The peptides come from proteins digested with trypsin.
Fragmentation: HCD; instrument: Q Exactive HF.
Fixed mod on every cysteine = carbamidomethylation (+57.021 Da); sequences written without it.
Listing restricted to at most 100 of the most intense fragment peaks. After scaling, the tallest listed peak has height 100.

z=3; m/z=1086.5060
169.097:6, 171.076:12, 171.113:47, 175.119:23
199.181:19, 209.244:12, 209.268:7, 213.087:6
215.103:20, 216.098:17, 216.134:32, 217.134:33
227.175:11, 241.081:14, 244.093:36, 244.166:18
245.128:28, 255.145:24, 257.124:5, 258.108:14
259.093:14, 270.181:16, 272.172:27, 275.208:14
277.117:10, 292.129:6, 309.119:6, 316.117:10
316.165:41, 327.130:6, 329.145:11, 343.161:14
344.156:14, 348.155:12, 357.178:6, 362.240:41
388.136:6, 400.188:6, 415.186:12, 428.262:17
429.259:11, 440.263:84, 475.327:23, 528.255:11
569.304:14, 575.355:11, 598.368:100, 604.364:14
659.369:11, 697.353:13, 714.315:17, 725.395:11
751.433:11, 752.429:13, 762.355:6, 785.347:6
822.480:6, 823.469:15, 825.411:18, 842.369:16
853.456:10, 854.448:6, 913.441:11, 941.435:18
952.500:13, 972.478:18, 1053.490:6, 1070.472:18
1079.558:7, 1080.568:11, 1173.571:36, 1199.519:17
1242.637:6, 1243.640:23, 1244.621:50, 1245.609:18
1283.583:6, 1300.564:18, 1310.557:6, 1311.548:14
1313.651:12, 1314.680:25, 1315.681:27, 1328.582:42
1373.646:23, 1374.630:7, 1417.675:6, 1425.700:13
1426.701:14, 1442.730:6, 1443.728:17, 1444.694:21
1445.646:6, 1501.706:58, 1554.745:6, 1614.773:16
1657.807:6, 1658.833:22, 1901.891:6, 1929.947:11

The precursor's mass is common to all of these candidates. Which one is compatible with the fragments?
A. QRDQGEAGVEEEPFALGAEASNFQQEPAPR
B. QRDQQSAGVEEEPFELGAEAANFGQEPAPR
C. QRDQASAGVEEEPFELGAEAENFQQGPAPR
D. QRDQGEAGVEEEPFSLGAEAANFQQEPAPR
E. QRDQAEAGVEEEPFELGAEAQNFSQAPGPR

Option: A; peptide: QRDQGEAGVEEEPFALGAEASNFQQEPAPR. Looking at matched b and y ions, we get 23 for A, 7 for B, 7 for C, 17 for D and 4 for E.

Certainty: very strong
Fragment matches: 175.119 = y1, 255.145 = y2-NH3, 258.108 = int. GEA, 272.172 = y2, 316.165 = int. PFA, 329.145 = int. GAEA, 357.178 = int. EAGV, 388.136 = int. EEE, 400.188 = b3, 440.263 = y4, 528.255 = b4, 569.304 = y5, 697.353 = y6, 714.315 = b6, 785.347 = b7, 825.411 = y7, 842.369 = b8, 941.435 = b9, 972.478 = y8, 1070.472 = b10, 1173.571 = y10, 1199.519 = b11, 1244.621 = y11, 1310.557 = b12-H2O, 1311.548 = b12-NH3, 1328.582 = b12, 1373.646 = y12, 1444.694 = y13, 1501.706 = y14, 1614.773 = y15, 1929.947 = y18